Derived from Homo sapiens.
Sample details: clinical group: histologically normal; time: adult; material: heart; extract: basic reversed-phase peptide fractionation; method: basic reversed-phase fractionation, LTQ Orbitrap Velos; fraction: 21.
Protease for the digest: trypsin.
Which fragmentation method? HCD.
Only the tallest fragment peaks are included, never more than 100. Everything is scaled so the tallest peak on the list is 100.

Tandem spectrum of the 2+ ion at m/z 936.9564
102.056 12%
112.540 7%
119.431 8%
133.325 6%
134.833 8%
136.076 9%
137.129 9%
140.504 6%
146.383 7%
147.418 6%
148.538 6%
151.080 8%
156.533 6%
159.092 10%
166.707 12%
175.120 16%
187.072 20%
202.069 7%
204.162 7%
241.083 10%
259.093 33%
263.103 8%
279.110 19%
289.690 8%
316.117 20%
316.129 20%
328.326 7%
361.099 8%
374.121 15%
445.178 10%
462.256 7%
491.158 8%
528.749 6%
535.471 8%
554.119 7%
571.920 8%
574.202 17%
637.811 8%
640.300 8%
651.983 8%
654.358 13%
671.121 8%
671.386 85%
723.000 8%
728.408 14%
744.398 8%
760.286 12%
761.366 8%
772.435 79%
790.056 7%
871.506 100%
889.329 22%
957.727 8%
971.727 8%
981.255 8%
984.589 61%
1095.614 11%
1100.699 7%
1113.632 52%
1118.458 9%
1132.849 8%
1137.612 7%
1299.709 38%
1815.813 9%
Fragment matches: [(102.056, "imm. E"), (159.092, "imm. W"), (175.120, "y1"), (187.072, "b2"), (241.083, "int(EE-H2O)"), (259.093, "int(EE)"), (316.117, "b3"), (316.129, "int(EW)"), (374.121, "int(DEE)"), (574.202, "b5"), (654.358, "y6-NH3"), (671.386, "y6"), (760.286, "b6"), (772.435, "y7"), (871.506, "y8"), (889.329, "b7"), (984.589, "y9"), (1095.614, "y10-H2O"), (1113.632, "y10"), (1299.709, "y11")]
Peptide: ADEEEWQ[Deamidated]IVTPQTGLR (prob. 99%)
Modified residues: deamidation on Q7 | Molecular formula: C81H125N21O30 | Calculated monoisotopic mass: 1871.8901 Da | Precursor mass error: +4.3 ppm | Source protein: Titin (TTN, Q8WZ42) | Precursor neutral mass: 1871.898 Da